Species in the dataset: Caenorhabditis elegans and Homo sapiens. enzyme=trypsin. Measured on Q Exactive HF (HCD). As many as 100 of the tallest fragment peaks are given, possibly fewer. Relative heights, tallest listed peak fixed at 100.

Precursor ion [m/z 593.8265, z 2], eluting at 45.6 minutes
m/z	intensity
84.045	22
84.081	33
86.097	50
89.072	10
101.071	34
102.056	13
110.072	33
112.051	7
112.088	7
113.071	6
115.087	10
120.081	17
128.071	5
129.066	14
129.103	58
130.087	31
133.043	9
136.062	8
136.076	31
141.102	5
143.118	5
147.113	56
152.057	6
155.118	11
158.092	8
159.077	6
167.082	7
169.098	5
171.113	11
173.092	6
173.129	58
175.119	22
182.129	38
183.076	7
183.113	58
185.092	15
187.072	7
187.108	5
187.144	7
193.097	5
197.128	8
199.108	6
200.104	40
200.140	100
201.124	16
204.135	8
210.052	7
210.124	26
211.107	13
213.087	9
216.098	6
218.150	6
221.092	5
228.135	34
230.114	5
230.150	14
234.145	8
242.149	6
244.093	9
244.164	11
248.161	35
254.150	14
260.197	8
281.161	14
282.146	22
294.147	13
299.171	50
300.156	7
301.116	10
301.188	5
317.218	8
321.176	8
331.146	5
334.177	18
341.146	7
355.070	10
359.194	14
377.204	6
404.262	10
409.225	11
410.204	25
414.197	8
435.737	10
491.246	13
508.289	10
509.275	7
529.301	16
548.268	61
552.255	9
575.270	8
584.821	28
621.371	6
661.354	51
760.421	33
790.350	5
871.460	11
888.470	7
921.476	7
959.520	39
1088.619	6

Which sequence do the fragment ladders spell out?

Neutral mass 1185.638 Da (precursor m/z 593.8265, 2+).

y-ion ladder, read starting at the C-terminus, from H2O plus a proton (19.018):
y1 147.113: +128.095 = K
y2 248.161: +101.048 = T
y3 377.204: +129.043 = E
y4 491.246: +114.042 = N
y5 548.268: +57.022 = G
y6 661.354: +113.086 = L/I
y7 760.421: +99.067 = V
y9 959.520: +199.099 = a gap (could be A + Q, in either order)
From: last y ion; to: whole peptide (MH+); difference: 227.13 = a gap (could be A + R, or L/I + N, or Q + V, in either order)

We read the b series from the N-terminus, starting from a proton (1.007):
b2 228.135: +227.128 = a gap (could be A + R, or L/I + N, or Q + V, in either order)
b3 299.171: +71.036 = A

b 299.171 plus y 760.421 differs from the neutral mass plus two protons by 128.06 = Q

The steps fix {227.128}AQVLGNETK, where a mass stands for residues that they leave open. Leu and Ile weigh the same, so both are written L.

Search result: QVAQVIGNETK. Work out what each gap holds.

227.128 = QV (calculated 227.127)
Calculated mass 1185.635 Da; observed 1185.638 Da.

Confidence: 99%
Marked peaks: 84.05 -> imm(E-H2O); 84.08 -> imm(K-NH3); 86.10 -> imm(L/I); 101.07 -> a1; 102.06 -> imm(E); 129.10 -> y1-H2O; 130.09 -> y1-NH3; 143.12 -> int(VA-CO); 147.11 -> y1; 171.11 -> int(VA); 200.10 -> int(AQ); 200.14 -> a2; 210.12 -> b2-H2O; 211.11 -> b2-NH3; 216.10 -> int(NE-CO); 228.14 -> b2; 230.15 -> y2-H2O; 244.09 -> int(NE); 248.16 -> y2; 281.16 -> b3-H2O; 282.15 -> b3-NH3; 299.17 -> b3; 301.12 -> int(GNE); 359.19 -> y3-H2O; 377.20 -> y3; 410.20 -> b4-NH3; 414.20 -> int(IGNE); 435.74 -> y8-H2O 2+; 491.25 -> y4; 508.29 -> b5-H2O; 509.28 -> b5-NH3; 548.27 -> y5; 584.82 -> parent-H2O 2+; 621.37 -> b6-H2O; 661.35 -> y6; 760.42 -> y7; 871.46 -> y8-NH3; 921.48 -> b9-H2O; 959.52 -> y9